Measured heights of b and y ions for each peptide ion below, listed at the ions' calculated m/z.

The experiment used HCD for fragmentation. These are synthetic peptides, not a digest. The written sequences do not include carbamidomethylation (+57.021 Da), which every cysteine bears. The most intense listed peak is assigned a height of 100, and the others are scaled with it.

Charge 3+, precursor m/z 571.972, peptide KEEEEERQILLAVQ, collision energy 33
1) 147.076[100.0] = y1
2) 246.145[16.0] = y2
3) 258.145[2.0] = b2
4) 529.741[7.0] = b8++
5) 586.283[21.0] = b9++
6) 642.825[37.0] = b10++
7) 699.367[29.0] = b11++
8) 728.886[1.0] = y12++
9) 734.886[30.0] = b12++
10) 784.420[3.0] = b13++

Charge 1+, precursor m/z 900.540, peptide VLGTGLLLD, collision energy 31
1) 213.160[30.0] = b2
2) 247.129[26.2] = y2
3) 270.181[26.2] = b3
4) 360.213[17.5] = y3
5) 371.229[20.0] = b4
6) 428.250[67.5] = b5
7) 541.334[100.0] = b6
8) 654.419[55.0] = b7
9) 688.388[15.0] = y7
10) 767.503[11.2] = b8
11) 801.472[7.5] = y8

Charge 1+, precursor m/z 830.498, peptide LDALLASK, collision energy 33
1) 147.113[5.0] = y1
2) 229.118[16.0] = b2
3) 234.145[19.0] = y2
4) 300.155[100.0] = b3
5) 305.182[45.0] = y3
6) 413.239[72.0] = b4
7) 418.266[41.0] = y4
8) 526.324[17.0] = b5
9) 531.350[10.0] = y5
10) 597.361[9.0] = b6
11) 602.387[22.0] = y6
12) 684.393[3.0] = b7
13) 717.414[4.0] = y7

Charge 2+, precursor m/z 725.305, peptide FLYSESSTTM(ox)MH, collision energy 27
1) 156.077[57.0] = y1
2) 261.160[100.0] = b2
3) 424.223[21.0] = b3
4) 434.153[10.0] = y3
5) 535.200[14.0] = y4
6) 595.229[23.0] = y10++
7) 636.248[15.0] = y5
8) 723.280[29.0] = y6
9) 810.312[63.0] = y7
10) 939.355[29.0] = y8
11) 1026.387[82.0] = y9
12) 1189.450[84.0] = y10

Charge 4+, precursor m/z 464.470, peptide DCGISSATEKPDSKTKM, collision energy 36
1) 150.058[21.9] = y1
2) 254.152[4.7] = y4++
3) 276.065[56.2] = b2
4) 278.153[28.1] = y2
5) 297.668[100.0] = y5++
6) 333.086[46.9] = b3
7) 379.201[28.1] = y3
8) 388.869[6.2] = y10+++
9) 403.707[12.5] = y7++
10) 412.548[6.2] = y11+++
11) 441.559[4.7] = y12+++
12) 446.170[7.8] = b4
13) 467.755[20.3] = y8++
14) 470.570[10.9] = y13+++
15) 507.296[4.7] = y4
16) 527.271[1.6] = y15+++
17) 532.276[9.4] = y9++
18) 533.202[3.1] = b5
19) 582.800[42.2] = y10++
20) 594.328[14.1] = y5
21) 618.319[35.9] = y11++
22) 661.835[28.1] = y12++
23) 705.351[73.4] = y13++
24) 709.355[3.1] = y6
25) 806.408[42.2] = y7
26) 934.503[7.8] = y8
27) 1063.545[3.1] = y9

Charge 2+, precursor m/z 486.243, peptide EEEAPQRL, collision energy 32
1) 257.161[22.0] = y4++
2) 259.092[9.0] = b2
3) 288.203[5.0] = y2
4) 292.679[2.0] = y5++
5) 388.135[3.0] = b3
6) 416.262[7.0] = y3
7) 513.314[100.0] = y4
8) 584.352[28.0] = y5
9) 713.394[30.0] = y6
10) 842.437[2.0] = y7

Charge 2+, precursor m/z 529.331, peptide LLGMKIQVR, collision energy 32
1) 175.119[9.0] = y1
2) 227.175[16.0] = b2
3) 274.187[3.0] = y2
4) 284.197[21.0] = b3
5) 322.216[9.0] = y5++
6) 387.736[6.0] = y6++
7) 402.246[14.0] = y3
8) 415.237[2.0] = b4
9) 416.247[58.0] = y7++
10) 472.789[66.0] = y8++
11) 515.330[36.0] = y4
12) 543.332[2.0] = b5
13) 643.425[34.0] = y5
14) 656.416[2.0] = b6
15) 774.465[11.0] = y6
16) 831.487[100.0] = y7
17) 883.543[1.0] = b8
18) 944.571[8.0] = y8